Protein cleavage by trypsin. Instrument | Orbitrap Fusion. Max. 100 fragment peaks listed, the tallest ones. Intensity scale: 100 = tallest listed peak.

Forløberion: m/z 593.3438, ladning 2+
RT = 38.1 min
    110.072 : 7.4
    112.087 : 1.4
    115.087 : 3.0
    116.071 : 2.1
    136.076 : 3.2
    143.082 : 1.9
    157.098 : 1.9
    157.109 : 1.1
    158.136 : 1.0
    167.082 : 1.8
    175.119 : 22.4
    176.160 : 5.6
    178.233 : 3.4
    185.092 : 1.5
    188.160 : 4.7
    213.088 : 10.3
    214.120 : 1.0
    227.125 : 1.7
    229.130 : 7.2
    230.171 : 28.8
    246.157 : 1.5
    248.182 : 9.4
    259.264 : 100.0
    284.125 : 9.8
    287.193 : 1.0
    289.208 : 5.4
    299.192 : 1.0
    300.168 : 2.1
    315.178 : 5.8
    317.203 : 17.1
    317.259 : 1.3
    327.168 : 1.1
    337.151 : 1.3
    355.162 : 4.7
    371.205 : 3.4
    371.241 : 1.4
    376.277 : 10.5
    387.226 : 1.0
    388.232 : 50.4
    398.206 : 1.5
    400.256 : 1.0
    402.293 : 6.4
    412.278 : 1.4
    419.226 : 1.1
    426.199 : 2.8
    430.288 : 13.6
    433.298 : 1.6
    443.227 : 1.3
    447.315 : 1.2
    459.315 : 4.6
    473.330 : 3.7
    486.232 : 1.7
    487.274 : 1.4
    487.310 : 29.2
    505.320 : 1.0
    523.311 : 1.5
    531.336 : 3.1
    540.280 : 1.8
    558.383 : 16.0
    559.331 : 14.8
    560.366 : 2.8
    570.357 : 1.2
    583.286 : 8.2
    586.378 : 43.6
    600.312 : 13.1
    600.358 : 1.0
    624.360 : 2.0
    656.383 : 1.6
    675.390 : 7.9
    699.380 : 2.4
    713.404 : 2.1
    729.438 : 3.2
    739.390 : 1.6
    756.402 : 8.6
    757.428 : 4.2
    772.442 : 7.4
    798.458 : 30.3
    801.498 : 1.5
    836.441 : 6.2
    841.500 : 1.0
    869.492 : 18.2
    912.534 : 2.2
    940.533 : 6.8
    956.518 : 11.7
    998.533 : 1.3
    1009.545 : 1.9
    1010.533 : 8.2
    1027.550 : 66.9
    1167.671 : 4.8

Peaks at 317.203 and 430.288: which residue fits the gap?
Gap: 113.085 | Match: leucine or isoleucine (L/I) | Residue mass: 113.084

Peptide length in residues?
The peptide has 10 residues.

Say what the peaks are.
R-NH3 immonium at 112.087, int(AA-CO) at 115.087, int(AA) at 143.082, int(GV) at 157.098, y1-H2O at 157.109, y1 at 175.119, int(PD-CO) at 185.092, int(PD) at 213.088, int(AAA) at 214.120, y2-NH3 at 229.130, intact tag at 230.171, y2 at 246.157, int(PDA) at 284.125, a1 at 289.208, y3-NH3 at 300.168, b1 at 317.203, int(PDAA) at 355.162, y4-NH3 at 371.205, y4 at 388.232, a2 at 402.293, b2-H2O at 412.278, int(PDAAA) at 426.199, b2 at 430.288, a3 at 459.315, y5-NH3 at 486.232, b3 at 487.310, a4 at 558.383, y6-NH3 at 583.286, b4 at 586.378, y6 at 600.312, y7 at 699.380, y8 at 756.402, b6 at 798.458, a7 at 841.500, b7 at 869.492, a8 at 912.534, b8 at 940.533

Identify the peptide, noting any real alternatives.
[TMT6plex]-SLGVPDAAAR (confidence 99%)

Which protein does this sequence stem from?
UDP-N-acetylglucosamine--N-acetylmuramyl-(pentapeptide) pyrophosphoryl-undecaprenol N-acetylglucosamine transferase (murG, P37585), residues 344 to 353.

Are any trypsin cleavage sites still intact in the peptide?
There are none.

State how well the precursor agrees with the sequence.
Referenced to the computed m/z of 593.3431, the error is +1.2 ppm.

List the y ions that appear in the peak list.
y1, y2, y4, y6, y7 and y8.